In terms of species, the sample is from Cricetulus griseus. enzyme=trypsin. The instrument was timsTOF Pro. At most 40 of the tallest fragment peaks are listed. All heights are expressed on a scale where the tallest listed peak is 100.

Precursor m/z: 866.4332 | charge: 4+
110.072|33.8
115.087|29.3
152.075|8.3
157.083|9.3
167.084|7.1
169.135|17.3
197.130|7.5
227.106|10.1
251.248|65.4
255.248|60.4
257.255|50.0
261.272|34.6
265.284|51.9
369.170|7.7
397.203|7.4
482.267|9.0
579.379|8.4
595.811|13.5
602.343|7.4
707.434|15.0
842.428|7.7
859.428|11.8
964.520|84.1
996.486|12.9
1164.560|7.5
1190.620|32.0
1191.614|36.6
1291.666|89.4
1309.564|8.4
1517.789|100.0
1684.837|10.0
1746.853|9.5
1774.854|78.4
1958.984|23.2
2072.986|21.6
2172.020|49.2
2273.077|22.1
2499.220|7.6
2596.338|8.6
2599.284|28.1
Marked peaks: 579.38 (y2 +QK(+304.21)), 707.43 (y3 +Q), 964.52 (y5 +PC(+57.02)), 1190.62 (y7 +PE), 595.81 (y7^2), 602.34 (b3 +(+304.21)-APE), 859.43 (b5 +PC(+57.02)), 996.49 (b6 +H), 1291.67 (b9 +PVV), 1517.79 (b11 +PE), 1774.85 (b13 +PC(+57.02)), 2072.99 (b16 +PSN), 2172.02 (b17 +V), 2273.08 (b18 +T), 2499.22 (b20 +PE), 1746.85 (a13), 169.14 (internal-PV-CO), 197.13 (internal-PV), 110.07 (immonium H), 1191.61 (y7+i)
Assignment: (+304.21)-APEPC(+57.02)HPVVPEPC(+57.02)PSNVTPEPC(+57.02)QQK(+304.21) 0.99
Mods: a TMTpro tag on the N-terminus, carbamidomethylation on C5, carbamidomethylation on C13, carbamidomethylation on C22 and a TMTpro tag on K25 | Elemental formula: C137[13C]14H238N36[15N]4O46S3 | Calculated monoisotopic mass: 3461.7027 Da | Error: +0.3 ppm | Intensity explained: 60% | Bonds covered: 12 of 24 | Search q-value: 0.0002 | Neutral mass: 3461.704 Da | Stretches of unproven order: A1-E3, P4-C5, P7-V9, P10-E11, P12-C13, P14-N16, P19-E20, P21-C22, Q24-K25